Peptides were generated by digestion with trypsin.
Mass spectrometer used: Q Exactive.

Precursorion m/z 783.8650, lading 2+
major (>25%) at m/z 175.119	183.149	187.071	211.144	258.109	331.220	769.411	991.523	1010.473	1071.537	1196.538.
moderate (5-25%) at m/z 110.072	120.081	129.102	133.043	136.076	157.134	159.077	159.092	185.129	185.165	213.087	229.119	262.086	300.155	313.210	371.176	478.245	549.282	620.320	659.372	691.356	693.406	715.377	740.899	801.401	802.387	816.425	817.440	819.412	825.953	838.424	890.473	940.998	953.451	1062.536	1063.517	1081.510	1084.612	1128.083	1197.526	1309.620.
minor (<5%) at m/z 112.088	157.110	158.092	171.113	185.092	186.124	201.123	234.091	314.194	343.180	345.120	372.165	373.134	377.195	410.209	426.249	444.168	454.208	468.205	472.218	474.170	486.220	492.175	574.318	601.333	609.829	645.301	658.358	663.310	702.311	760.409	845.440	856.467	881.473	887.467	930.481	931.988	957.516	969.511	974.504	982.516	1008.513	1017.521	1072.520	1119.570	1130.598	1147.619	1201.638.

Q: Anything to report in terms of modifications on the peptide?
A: No modifications to list.

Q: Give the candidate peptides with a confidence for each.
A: DAALDAGDFAAATAMR
How sure: almost certain

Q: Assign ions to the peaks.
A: 112.088: imm R-NH3, 120.081: imm F, 157.110: y1-H2O, 158.092: y1-NH3, 159.077: a2, 175.119: y1, 187.071: b2, 258.109: b3, 300.155: internal ALD, 377.195: y3, 468.205: b5-H2O, 478.245: y4, 486.220: b5, 549.282: y5, 620.320: y6, 691.356: y7, 838.424: y8, 953.451: y9, 1010.473: y10, 1081.510: y11, 1196.538: y12, 1309.620: y13

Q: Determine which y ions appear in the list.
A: y1, y3, y4, y5, y6, y7, y8, y9, y10, y11, y12 and y13.

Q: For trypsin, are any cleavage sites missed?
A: Zero missed sites.

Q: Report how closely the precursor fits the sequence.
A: With a calculated m/z of 783.8645, the error comes to +0.7 ppm.